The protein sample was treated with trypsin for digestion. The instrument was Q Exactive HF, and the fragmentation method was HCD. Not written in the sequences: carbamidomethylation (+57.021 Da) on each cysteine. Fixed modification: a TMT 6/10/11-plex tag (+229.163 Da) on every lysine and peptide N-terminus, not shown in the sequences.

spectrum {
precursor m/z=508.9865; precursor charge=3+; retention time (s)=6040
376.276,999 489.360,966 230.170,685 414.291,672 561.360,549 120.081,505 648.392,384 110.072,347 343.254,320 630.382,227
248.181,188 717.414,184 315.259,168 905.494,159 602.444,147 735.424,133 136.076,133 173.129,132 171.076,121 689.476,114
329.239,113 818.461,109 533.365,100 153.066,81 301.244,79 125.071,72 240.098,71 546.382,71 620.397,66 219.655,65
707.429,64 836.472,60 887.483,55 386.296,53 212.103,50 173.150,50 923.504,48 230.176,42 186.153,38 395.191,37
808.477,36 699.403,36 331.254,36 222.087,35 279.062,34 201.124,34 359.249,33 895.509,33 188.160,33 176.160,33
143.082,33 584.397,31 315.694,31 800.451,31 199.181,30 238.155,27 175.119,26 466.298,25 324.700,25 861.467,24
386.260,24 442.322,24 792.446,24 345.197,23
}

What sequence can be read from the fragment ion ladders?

Converting the precursor at m/z 508.9865 (3+) to neutral mass gives 1523.938 Da.

Here is the y series, read from the C-terminus and starting from water plus a proton (19.018):
y1 376.276: +357.258 = K(+229.16)
y2 489.360: +113.084 = L/I
y3 602.444: +113.084 = L/I
y4 689.476: +87.032 = S
Mass difference, last y ion to MH+: 835.47 = a gap of unknown composition

In the b series, reading runs from the N-terminus and begins at a proton (1.007):
b1 343.254: +342.247 = L/I with the terminal +229.16
b2 414.291: +71.037 = A
b3 561.360: +147.069 = F
b4 648.392: +87.032 = S
b5 735.424: +87.032 = S
b6 836.472: +101.048 = T
b7 923.504: +87.032 = S
(MH+ - H2O) less the final b ion: 583.43 = a gap of unknown composition

The peptide assignment is IAFSSTSLLK, for which the calculated mass is 1523.933 Da. Note that the steps do not separate L from I.

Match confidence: almost certain
Identified fragments:
376.276 → y1
489.360 → y2
602.444 → y3
689.476 → y4
343.254 → b1
414.291 → b2
561.360 → b3
648.392 → b4
735.424 → b5
836.472 → b6
923.504 → b7
359.249 → y1-17
630.382 → b4-18
717.414 → b5-18
818.461 → b6-18
905.494 → b7-18
315.259 → a1
386.296 → a2
533.365 → a3
620.397 → a4
707.429 → a5
808.477 → a6
895.509 → a7
173.129 → SL-28 internal
201.124 → SL internal
120.081 → immonium F
230.170 → whole tag